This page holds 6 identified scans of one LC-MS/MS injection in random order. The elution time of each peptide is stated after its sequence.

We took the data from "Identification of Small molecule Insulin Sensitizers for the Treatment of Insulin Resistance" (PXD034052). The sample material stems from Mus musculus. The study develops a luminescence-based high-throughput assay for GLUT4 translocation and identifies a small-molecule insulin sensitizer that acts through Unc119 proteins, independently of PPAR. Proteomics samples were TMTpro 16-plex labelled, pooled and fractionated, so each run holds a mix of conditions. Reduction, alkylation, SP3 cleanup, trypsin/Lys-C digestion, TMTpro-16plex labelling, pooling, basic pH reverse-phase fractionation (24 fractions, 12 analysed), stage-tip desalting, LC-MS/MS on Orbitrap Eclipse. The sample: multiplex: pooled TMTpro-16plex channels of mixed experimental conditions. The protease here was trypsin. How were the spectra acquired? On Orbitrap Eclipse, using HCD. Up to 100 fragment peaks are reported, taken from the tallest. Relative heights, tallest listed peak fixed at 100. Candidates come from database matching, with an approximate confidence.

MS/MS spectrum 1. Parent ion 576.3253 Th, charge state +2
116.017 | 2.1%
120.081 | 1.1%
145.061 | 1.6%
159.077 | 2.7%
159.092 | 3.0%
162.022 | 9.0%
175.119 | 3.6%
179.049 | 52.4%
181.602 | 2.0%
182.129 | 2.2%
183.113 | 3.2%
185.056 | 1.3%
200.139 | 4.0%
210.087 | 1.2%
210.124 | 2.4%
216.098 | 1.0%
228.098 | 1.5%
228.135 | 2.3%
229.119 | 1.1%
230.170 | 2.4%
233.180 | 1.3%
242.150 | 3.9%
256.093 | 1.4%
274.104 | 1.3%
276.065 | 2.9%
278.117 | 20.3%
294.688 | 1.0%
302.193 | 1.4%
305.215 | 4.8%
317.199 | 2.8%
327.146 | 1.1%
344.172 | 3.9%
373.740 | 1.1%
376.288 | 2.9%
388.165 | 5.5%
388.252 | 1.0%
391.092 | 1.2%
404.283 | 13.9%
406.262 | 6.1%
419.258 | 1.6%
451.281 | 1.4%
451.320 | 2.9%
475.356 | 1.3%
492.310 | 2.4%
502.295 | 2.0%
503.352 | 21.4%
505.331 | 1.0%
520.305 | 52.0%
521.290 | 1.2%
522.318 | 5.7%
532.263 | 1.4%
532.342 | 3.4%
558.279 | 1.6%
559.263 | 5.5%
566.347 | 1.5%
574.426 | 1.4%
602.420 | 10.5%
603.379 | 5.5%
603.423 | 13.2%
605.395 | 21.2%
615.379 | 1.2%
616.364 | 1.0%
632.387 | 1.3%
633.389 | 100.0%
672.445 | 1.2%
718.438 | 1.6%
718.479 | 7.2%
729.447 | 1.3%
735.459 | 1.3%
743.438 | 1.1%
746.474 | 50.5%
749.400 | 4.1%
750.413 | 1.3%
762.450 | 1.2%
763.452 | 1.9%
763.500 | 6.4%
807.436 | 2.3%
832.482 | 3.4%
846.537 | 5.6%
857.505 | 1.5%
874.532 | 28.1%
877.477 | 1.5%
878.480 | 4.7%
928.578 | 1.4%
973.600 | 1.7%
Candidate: [TMTpro]-TNLLQVC[Carbamidomethyl]
Conf.: confident, 99%
Labelled peaks:
m/z 633.389: b3
m/z 179.049: y1
m/z 520.305: b2
m/z 746.474: b4
m/z 874.532: b5
m/z 605.395: a3
m/z 278.117: y2
m/z 718.479: a4
m/z 406.262: b1
m/z 846.537: a5
m/z 388.165: y3-H2O
m/z 305.215: tag ion
m/z 200.139: internal-NL-CO
m/z 242.150: internal-LQ
m/z 492.310: a2
m/z 228.135: internal-NL
m/z 502.295: b2-H2O
m/z 973.600: b6
m/z 857.505: b5-NH3
m/z 729.447: b4-NH3
m/z 615.379: b3-H2O
m/z 616.364: b3-NH3
Recorded at 32.0 min

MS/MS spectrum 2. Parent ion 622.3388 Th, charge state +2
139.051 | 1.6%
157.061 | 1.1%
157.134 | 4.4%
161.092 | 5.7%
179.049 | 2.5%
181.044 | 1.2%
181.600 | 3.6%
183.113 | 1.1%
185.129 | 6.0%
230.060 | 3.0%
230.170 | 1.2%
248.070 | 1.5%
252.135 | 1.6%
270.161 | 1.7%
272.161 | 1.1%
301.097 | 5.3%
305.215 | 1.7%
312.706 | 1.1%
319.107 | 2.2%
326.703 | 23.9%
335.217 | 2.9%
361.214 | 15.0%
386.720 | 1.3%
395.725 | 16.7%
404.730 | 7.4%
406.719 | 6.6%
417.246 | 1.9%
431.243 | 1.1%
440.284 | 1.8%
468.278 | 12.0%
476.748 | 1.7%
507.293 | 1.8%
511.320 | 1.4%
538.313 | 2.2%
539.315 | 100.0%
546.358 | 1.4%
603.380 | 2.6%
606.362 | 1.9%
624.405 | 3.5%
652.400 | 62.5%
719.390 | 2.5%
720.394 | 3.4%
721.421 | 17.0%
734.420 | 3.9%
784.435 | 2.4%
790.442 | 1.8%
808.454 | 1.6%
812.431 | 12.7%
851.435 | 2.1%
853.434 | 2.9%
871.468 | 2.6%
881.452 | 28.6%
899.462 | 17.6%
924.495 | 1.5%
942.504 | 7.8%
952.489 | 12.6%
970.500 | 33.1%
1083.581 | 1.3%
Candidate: [TMTpro]-YAIC[Carbamidomethyl]SALAA
Conf.: confident, 99%
Labelled peaks:
m/z 539.315: b2
m/z 652.400: b3
m/z 970.500: b6
m/z 881.452: b5-H2O
m/z 899.462: b5
m/z 812.431: b4
m/z 952.489: b6-H2O
m/z 468.278: b1
m/z 942.504: a6
m/z 185.129: internal-AI
m/z 161.092: y2
m/z 301.097: internal-C[Carbamidomethyl]SA-H2O
m/z 157.134: internal-AI-CO
m/z 624.405: a3
m/z 230.060: internal-C[Carbamidomethyl]S-H2O
m/z 871.468: a5
m/z 784.435: a4
m/z 319.107: internal-C[Carbamidomethyl]SA
m/z 440.284: a1
m/z 305.215: tag ion
m/z 248.070: internal-C[Carbamidomethyl]S
m/z 511.320: a2
m/z 1083.581: b7
m/z 272.161: internal-SAL
Recorded at 36.5 min

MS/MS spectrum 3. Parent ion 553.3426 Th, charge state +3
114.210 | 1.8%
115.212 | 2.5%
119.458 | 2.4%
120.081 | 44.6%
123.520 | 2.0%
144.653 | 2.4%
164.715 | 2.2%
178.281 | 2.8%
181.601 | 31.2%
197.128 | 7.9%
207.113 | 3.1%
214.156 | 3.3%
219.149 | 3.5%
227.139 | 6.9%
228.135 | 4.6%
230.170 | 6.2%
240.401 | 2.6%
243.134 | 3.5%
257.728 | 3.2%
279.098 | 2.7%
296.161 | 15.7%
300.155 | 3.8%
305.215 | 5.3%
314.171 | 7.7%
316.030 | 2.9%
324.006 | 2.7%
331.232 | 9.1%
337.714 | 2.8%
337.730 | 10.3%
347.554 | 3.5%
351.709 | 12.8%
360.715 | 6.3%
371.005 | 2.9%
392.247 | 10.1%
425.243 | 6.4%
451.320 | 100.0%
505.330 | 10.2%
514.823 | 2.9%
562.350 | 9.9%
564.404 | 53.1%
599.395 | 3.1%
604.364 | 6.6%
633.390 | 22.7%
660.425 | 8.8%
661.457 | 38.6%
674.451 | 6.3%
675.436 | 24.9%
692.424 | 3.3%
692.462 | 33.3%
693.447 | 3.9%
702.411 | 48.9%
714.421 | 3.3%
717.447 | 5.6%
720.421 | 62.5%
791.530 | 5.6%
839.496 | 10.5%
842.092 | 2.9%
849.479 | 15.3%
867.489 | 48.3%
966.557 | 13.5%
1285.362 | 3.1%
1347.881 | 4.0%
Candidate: [TMTpro]-SLGASFVQIK[TMTpro]
Conf.: confident, 99%
Labelled peaks:
m/z 451.320: y1
m/z 720.421: b5
m/z 564.404: y2
m/z 702.411: b5-H2O
m/z 867.489: b6
m/z 120.081: imm F
m/z 692.462: y3
m/z 675.436: y3-NH3
m/z 633.390: b4
m/z 849.479: b6-H2O
m/z 966.557: b7
m/z 839.496: a6
m/z 505.330: b2
m/z 392.247: b1
m/z 562.350: b3
m/z 674.451: y3-H2O
m/z 791.530: y4
m/z 305.215: tag ion
m/z 228.135: internal-VQ
m/z 692.424: a5
Recorded at 43.1 min

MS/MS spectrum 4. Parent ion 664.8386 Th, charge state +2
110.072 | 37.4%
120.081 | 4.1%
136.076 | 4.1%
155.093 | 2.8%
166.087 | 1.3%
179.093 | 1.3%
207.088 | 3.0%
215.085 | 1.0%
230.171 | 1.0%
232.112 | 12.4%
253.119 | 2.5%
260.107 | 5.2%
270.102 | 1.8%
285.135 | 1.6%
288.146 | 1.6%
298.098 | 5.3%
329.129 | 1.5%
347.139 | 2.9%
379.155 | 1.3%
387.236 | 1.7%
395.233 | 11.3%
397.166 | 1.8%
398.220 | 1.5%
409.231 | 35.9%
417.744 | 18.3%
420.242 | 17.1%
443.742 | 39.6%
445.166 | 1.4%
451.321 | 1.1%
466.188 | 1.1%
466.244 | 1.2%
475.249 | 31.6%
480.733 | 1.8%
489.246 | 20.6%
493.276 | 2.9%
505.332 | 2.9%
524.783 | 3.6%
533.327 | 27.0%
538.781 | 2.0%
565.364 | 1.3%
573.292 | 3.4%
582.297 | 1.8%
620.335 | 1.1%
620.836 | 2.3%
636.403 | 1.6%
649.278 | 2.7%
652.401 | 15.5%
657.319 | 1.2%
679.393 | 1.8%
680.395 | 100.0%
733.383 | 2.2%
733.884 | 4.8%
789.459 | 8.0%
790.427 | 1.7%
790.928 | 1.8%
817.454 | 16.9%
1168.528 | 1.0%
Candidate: [TMTpro]-DLFHC[Carbamidomethyl]VSF
Conf.: confident, 98%
Labelled peaks:
m/z 680.395: b3
m/z 110.072: imm H
m/z 409.231: b4^2+
m/z 533.327: b2
m/z 489.246: b5^2+
m/z 420.242: b1
m/z 817.454: b4
m/z 652.401: a3
m/z 232.112: internal-C[Carbamidomethyl]V-CO
m/z 789.459: a4
m/z 298.098: internal-HC[Carbamidomethyl]
m/z 260.107: internal-C[Carbamidomethyl]V
m/z 120.081: imm F
m/z 573.292: b7-H2O^2+
m/z 505.332: a2
m/z 347.139: internal-C[Carbamidomethyl]VS
m/z 649.278: y5
m/z 253.119: y2
m/z 538.781: b6^2+
m/z 397.166: internal-HC[Carbamidomethyl]V
m/z 270.102: internal-HC[Carbamidomethyl]-CO
m/z 582.297: b7^2+
m/z 285.135: internal-FH
m/z 398.220: internal-LFH
m/z 329.129: internal-C[Carbamidomethyl]VS-H2O
m/z 445.166: internal-FHC[Carbamidomethyl]
m/z 166.087: y1
Recorded at 47.6 min

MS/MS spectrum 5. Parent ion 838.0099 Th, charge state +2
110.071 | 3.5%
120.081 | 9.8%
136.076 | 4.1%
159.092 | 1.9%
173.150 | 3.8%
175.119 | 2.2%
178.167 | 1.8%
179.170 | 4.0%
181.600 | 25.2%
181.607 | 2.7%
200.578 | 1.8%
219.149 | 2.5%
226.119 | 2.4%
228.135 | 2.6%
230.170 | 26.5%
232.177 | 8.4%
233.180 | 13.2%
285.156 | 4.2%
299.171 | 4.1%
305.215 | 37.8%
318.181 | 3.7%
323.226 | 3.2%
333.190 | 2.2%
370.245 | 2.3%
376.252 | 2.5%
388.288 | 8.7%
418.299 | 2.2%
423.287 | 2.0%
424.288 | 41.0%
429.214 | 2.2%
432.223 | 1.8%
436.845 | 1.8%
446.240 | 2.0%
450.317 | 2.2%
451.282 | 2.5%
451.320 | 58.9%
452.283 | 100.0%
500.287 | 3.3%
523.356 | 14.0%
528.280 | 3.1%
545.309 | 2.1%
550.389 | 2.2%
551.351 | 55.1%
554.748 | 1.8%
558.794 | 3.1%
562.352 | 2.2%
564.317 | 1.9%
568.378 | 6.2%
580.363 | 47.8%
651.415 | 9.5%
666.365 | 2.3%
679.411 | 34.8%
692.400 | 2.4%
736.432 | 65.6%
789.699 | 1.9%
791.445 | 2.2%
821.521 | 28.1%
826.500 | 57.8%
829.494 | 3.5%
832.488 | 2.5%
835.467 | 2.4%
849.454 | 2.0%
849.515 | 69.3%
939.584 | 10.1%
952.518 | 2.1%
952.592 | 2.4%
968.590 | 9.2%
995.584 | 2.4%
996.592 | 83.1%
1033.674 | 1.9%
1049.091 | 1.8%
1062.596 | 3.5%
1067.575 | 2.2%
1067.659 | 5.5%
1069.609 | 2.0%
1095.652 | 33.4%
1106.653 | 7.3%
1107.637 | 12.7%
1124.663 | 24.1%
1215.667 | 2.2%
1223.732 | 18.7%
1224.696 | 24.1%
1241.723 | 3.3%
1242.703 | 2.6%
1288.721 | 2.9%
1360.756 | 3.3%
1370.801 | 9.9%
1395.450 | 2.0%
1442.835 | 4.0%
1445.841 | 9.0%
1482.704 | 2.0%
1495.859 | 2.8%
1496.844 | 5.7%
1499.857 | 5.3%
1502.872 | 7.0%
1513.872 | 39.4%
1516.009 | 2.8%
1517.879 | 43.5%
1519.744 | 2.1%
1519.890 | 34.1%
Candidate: [TMTpro]-FVQGIFVEK[TMTpro]
Conf.: confident, 99%
Labelled peaks:
m/z 452.283: b1
m/z 996.592: b6
m/z 849.515: b5
m/z 736.432: b4
m/z 451.320: y1
m/z 826.500: y4
m/z 551.351: b2
m/z 580.363: y2
m/z 424.288: a1
m/z 305.215: tag ion
m/z 679.411: b3
m/z 1095.652: b7
m/z 821.521: a5
m/z 1224.696: b8
m/z 1124.663: y7
m/z 1223.732: y8
m/z 523.356: a2
m/z 1107.637: y7-NH3
m/z 939.584: y5
m/z 120.081: imm F
m/z 651.415: a3
m/z 968.590: a6
m/z 1106.653: y7-H2O
m/z 1067.659: a7
m/z 285.156: internal-VQG
m/z 299.171: internal-QGI
m/z 318.181: internal-GIF
m/z 829.494: p-NH3^2+
m/z 228.135: internal-VQ
m/z 832.488: b5-NH3
m/z 562.352: y2-H2O
m/z 446.240: internal-QGIF
Recorded at 51.9 min

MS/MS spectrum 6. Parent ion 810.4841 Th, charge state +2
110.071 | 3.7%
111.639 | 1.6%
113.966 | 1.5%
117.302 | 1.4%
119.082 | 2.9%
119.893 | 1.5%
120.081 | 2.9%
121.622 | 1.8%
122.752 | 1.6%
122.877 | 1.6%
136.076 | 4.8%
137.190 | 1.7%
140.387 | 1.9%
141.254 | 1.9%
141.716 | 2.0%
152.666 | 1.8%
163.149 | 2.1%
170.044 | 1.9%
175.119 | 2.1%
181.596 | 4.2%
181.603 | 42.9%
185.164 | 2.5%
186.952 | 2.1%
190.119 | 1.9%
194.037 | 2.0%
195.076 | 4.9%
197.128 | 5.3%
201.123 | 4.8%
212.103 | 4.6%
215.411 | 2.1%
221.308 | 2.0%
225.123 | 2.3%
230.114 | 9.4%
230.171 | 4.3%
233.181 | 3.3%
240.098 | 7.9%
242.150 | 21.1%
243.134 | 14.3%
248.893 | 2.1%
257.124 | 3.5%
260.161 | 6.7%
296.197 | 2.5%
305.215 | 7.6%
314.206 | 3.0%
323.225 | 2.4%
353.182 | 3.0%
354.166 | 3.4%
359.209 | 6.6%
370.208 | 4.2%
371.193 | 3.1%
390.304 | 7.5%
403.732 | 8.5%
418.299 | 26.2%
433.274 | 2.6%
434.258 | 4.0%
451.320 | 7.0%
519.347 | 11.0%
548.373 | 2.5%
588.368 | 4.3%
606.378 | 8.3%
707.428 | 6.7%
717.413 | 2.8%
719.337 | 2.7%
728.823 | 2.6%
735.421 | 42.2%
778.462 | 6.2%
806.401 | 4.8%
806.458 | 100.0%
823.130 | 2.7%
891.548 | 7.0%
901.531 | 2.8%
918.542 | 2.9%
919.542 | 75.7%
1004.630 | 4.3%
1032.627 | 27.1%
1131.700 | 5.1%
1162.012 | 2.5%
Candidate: [TMTpro]-ITSEALLVTQQL
Conf.: confident, 99%
Labelled peaks:
m/z 806.458: b5
m/z 919.542: b6
m/z 735.421: b4
m/z 1032.627: b7
m/z 418.299: b1
m/z 242.150: y2-H2O
m/z 243.134: y2-NH3
m/z 519.347: b2
m/z 230.114: internal-TQ
m/z 606.378: b3
m/z 305.215: tag ion
m/z 390.304: a1
m/z 891.548: a6
m/z 707.428: a4
m/z 260.161: y2
m/z 778.462: a5
m/z 1131.700: b8
m/z 201.123: internal-VT
m/z 212.103: internal-TQ-H2O
m/z 588.368: b3-H2O
m/z 1004.630: a7
m/z 370.208: y3-H2O
m/z 257.124: internal-QQ
m/z 371.193: y3-NH3
m/z 314.206: internal-LVT
m/z 901.531: b6-H2O
m/z 717.413: b4-H2O
m/z 296.197: internal-LVT-H2O
Recorded at 68.6 min